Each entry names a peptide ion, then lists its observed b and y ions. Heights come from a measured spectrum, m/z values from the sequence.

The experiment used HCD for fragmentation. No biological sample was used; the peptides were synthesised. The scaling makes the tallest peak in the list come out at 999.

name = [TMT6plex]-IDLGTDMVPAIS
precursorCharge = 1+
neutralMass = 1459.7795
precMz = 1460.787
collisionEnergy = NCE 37
mz	Abund	label
343.2543	80	b(1)
458.2812	320	b(2)
571.3653	70	b(3)
628.3867	80	b(4)
729.4344	50	b(5)
844.4614	999	b(6)
975.5018	320	b(7)
1074.5703	80	b(8)
1242.6602	10	b(10)

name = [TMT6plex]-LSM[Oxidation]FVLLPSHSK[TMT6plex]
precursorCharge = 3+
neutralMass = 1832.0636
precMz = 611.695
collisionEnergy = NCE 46
mz	Abund	label
300.6870	230	y(3)^2
343.2543	230	b(1)
344.2030	80	y(4)^2
376.2757	470	y(1)
392.7294	50	y(5)^2
430.2863	300	b(2)
463.3078	999	y(2)
577.3217	749	b(3)
600.3667	190	y(3)
687.3987	200	y(4)
724.3901	659	b(4)
784.4515	310	y(5)
823.4586	300	b(5)
897.5355	30	y(6)
936.5426	80	b(6)

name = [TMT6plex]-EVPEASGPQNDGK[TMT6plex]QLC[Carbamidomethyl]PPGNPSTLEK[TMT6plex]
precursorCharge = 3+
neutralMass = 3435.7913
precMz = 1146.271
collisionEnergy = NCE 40
mz	Abund	label
359.2128	999	b(1)
376.2757	290	y(1)
452.2711	10	y(6)^2
458.2812	569	b(2)
505.3183	170	y(2)
555.3340	30	b(3)
586.3297	20	y(9)^2
618.4024	110	y(3)
634.8560	130	y(10)^2
684.3766	160	b(4)
719.4501	110	y(4)
755.4137	110	b(5)
806.4821	50	y(5)
842.4457	100	b(6)
884.4675	80	b(13)^2
899.4672	80	b(7)
903.5349	480	y(6)
948.4968	90	b(14)^2
996.5200	20	b(8)
1005.0388	40	b(15)^2
1017.5778	70	y(7)
1042.5824	60	y(15)^2
1074.5992	100	y(8)
1085.0542	40	b(16)^2
1124.5785	40	b(9)
1171.6520	180	y(9)
1238.6215	30	b(10)
1268.7048	360	y(10)
1353.6484	70	b(11)
1428.7355	50	y(11)

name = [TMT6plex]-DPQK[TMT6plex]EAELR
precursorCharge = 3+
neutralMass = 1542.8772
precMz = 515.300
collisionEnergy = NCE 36
mz	Abund	label
175.1190	365	y(1)
288.2030	884	y(2)
345.1971	903	b(1)
464.2868	115	b(4)^2
487.7953	19	y(6)^2
488.2827	135	y(4)
528.8081	269	b(5)^2
551.8245	19	y(7)^2
564.3267	250	b(6)^2
570.3085	38	b(3)
600.3509	999	y(8)^2
617.3253	38	y(5)
628.8480	730	b(7)^2
685.3900	135	b(8)^2

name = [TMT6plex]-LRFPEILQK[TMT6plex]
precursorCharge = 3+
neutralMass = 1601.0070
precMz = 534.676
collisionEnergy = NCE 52
mz	Abund	label
250.1813	844	b(2)^2
323.7155	52	b(3)^2
343.2543	706	b(1)
372.2419	121	b(4)^2
376.2757	999	y(1)
436.7632	792	b(5)^2
493.3052	86	b(6)^2
499.3554	258	b(2)
504.3343	551	y(2)
617.4184	276	y(3)
646.4238	34	b(3)
730.5024	52	y(4)
743.4766	34	b(4)
859.5450	17	y(5)
872.5192	327	b(5)
956.5978	34	y(6)
985.6032	52	b(6)

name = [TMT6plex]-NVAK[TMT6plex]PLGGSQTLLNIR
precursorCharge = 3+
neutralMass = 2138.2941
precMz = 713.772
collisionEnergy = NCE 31
mz	Abund	label
175.1190	250	y(1)
288.2030	40	y(2)
344.2131	160	b(1)
402.2459	40	y(3)
436.2919	999	b(4)^2
443.2816	150	b(2)
484.8183	30	b(5)^2
514.3187	90	b(3)
515.3300	60	y(4)
541.3604	370	b(6)^2
569.8711	140	b(7)^2
598.3818	80	b(8)^2
634.8697	70	y(12)^2
641.8978	90	b(9)^2
705.9271	120	b(10)^2
729.4617	60	y(6)
756.4509	260	b(11)^2
812.9930	330	b(12)^2
813.4987	320	y(13)^2
849.0172	250	y(14)^2
857.5203	40	y(7)
869.5350	210	b(13)^2
898.5514	190	y(15)^2
926.5565	290	b(14)^2
983.0985	170	b(15)^2
1001.5738	90	y(9)
1058.5953	220	y(10)
1268.7321	509	y(12)

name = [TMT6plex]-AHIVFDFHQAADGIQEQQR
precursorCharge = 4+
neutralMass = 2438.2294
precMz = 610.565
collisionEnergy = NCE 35
mz	Abund	label
175.1190	180	y(1)
219.6367	100	b(2)^2
276.1788	180	b(3)^2
301.2073	180	b(1)
303.1775	100	y(2)
325.7130	120	b(4)^2
344.6723	20	y(5)^2
399.2472	20	b(5)^2
399.5520	20	b(8)^3
431.2361	260	y(3)
438.2662	999	b(2)
442.2382	90	b(9)^3
456.7607	270	b(6)^2
465.9172	50	b(10)^3
527.9385	20	b(12)^3
530.2949	40	b(7)^2
546.9457	10	b(13)^3
551.3503	320	b(3)
560.2787	490	y(4)
598.8243	240	b(8)^2
650.4187	140	b(4)
662.8536	370	b(9)^2
688.3373	749	y(5)
690.8344	20	y(12)^2
698.3722	230	b(10)^2
733.8907	90	b(11)^2
791.4042	180	b(12)^2
797.4871	40	b(5)
801.4213	40	y(6)
819.9149	270	b(13)^2
858.4428	210	y(7)
876.4570	20	b(14)^2
895.4163	20	y(15)^2
912.5141	330	b(6)
973.4697	120	y(8)
1044.5068	110	y(9)
1059.5825	260	b(7)
1115.5439	150	y(10)
1196.6414	60	b(8)
1243.6025	60	y(11)

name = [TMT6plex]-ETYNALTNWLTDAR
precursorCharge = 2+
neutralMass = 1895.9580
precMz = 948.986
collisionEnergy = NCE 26
mz	Abund	label
175.1190	100	y(1)
246.1561	999	y(2)
359.2128	190	b(1)
361.1830	20	y(3)
460.2605	110	b(2)
462.2307	50	y(4)
575.3148	40	y(5)
623.3238	100	b(3)
737.3668	90	b(4)
761.3940	40	y(6)
808.4039	100	b(5)
875.4370	60	y(7)
921.4879	220	b(6)
976.4847	120	y(8)
1022.5356	70	b(7)
1089.5687	90	y(9)
1136.5785	100	b(8)
1160.6058	50	y(10)
1274.6488	90	y(11)
1322.6578	80	b(9)
1435.7419	80	b(10)
1437.7122	50	y(12)
1538.7598	120	y(13)
1651.8165	460	b(12)

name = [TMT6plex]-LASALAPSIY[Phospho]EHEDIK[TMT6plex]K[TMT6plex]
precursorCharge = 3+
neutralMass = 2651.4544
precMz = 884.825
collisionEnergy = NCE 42
mz	Abund	label
343.2543	569	b(1)
376.2757	519	y(1)
414.2914	420	b(2)
423.8125	290	y(3)^2
481.3260	50	y(4)^2
501.3234	559	b(3)
545.8472	90	y(5)^2
572.3605	959	b(4)
614.3767	130	y(6)^2
678.8980	50	y(7)^2
685.4446	999	b(5)
733.5336	170	y(2)
756.4817	699	b(6)
846.6177	190	y(3)
856.9549	30	y(9)^2
900.4709	40	y(10)^2
940.5665	100	b(8)
948.9973	50	y(11)^2
961.6447	130	y(4)
1090.6873	120	y(5)
1227.7461	80	y(6)
1356.7887	40	y(7)

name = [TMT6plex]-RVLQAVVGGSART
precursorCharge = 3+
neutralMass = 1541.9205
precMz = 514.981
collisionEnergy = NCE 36
mz	Abund	label
120.0655	40	y(1)
193.6393	80	b(1)^2
243.1735	30	b(2)^2
276.1666	20	y(2)
299.7155	90	b(3)^2
324.1772	30	y(7)^2
347.2037	20	y(3)
363.7448	380	b(4)^2
386.2713	40	b(1)
399.2634	669	b(5)^2
434.2358	20	y(4)
448.7976	679	b(6)^2
485.3397	10	b(2)
491.2572	160	y(5)
498.3318	300	b(7)^2
526.8425	150	b(8)^2
548.2787	999	y(6)
555.3533	180	b(9)^2
598.4238	60	b(3)
598.8693	250	b(10)^2
634.3878	90	b(11)^2
647.3471	809	y(7)
726.4824	60	b(4)
746.4155	150	y(8)
797.5195	190	b(5)
817.4526	130	y(9)
896.5879	110	b(6)
945.5112	30	y(10)
995.6563	20	b(7)
1058.5953	20	y(11)

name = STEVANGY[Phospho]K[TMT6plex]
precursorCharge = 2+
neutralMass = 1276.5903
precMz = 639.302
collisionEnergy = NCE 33
mz	Abund	label
189.0870	240	b(2)
318.1296	689	b(3)
376.2757	559	y(1)
417.1980	330	b(4)
619.3054	310	y(2)
676.3268	919	y(3)
790.3698	859	y(4)
861.4069	999	y(5)
960.4753	180	y(6)

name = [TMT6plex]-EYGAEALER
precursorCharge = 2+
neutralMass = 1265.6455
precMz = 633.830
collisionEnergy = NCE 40
mz	Abund	label
175.1190	999	y(1)
304.1616	90	y(2)
359.2128	400	b(1)
417.2456	70	y(3)
488.2827	380	y(4)
522.2761	110	b(2)
579.2976	230	b(3)
617.3253	40	y(5)
650.3347	360	b(4)
688.3624	60	y(6)
745.3839	160	y(7)
779.3773	739	b(5)
850.4144	569	b(6)
908.4472	320	y(8)
963.4985	110	b(7)